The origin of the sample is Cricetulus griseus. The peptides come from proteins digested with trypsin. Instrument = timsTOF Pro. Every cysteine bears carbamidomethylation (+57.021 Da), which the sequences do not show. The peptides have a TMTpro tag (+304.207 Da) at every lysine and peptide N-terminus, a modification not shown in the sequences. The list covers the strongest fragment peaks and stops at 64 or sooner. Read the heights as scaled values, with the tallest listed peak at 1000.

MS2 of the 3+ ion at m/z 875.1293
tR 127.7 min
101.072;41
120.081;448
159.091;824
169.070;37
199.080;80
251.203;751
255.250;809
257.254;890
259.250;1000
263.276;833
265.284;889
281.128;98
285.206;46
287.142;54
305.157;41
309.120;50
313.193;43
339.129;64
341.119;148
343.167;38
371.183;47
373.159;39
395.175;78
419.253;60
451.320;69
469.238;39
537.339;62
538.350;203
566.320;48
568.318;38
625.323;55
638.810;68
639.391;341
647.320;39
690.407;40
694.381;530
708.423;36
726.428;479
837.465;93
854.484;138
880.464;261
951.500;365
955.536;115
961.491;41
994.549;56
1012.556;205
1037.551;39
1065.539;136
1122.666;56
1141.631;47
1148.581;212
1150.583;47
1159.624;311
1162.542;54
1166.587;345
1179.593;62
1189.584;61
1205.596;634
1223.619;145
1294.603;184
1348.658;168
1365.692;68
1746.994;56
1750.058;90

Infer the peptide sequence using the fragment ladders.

Charge 3+ and m/z 875.1293 put the neutral mass of the precursor at 2622.366 Da.

Stepping through the y ions from the C-terminus, beginning from water plus a proton (19.018):
y1 451.320: +432.302 = K(+304.21)
y2 538.350: +87.030 = S
y3 639.391: +101.041 = T
y4 726.428: +87.037 = S
y5 854.484: +128.056 = Q
y6 955.536: +101.052 = T
y7 1012.556: +57.020 = G
y8 1159.624: +147.068 = F
Step from the last y ion to MH+: 1463.75 = a gap, left open

The b-ion series, read from the N-terminus, with a start of 1.007 (one proton):
b1 419.253: +418.246 = N with the terminal +304.21
b2 566.320: +147.067 = F
b3 694.381: +128.061 = Q
b4 880.464: +186.083 = W
b5 951.500: +71.036 = A
b6 1065.539: +114.039 = N
b7 1166.587: +101.048 = T
b8 1223.619: +57.032 = G
b10 1365.692: +142.073 = a mass that would fit A + A

From b 1365.692, y 1159.624 and the neutral mass: 99.06 = V

Together the steps give NFQWANTG<gap 142.073>VFGTQSTSK, with each open stretch written as its mass.

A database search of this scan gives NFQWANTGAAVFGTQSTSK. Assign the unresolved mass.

- AA: calculated 142.074, observed 142.073
Calculated mass 2622.369 Da; observed 2622.366 Da.

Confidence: 99%
Marked peaks:
ion	m/z
y1	451.32
y2	538.35
y3	639.39
y4	726.43
y5	854.48
y6	955.54
y7	1012.56
y8	1159.62
b1	419.25
b2	566.32
b3	694.38
b4	880.46
b5	951.50
b6	1065.54
b7	1166.59
b8	1223.62
b10	1365.69
y4-H2O	708.42
y5-NH3	837.47
y7-H2O	994.55
y8-H2O	1141.63
b7-H2O	1148.58
b8-H2O	1205.60
b10-NH3	1348.66
a6	1037.55
immonium Q	101.07
immonium F	120.08
immonium W	159.09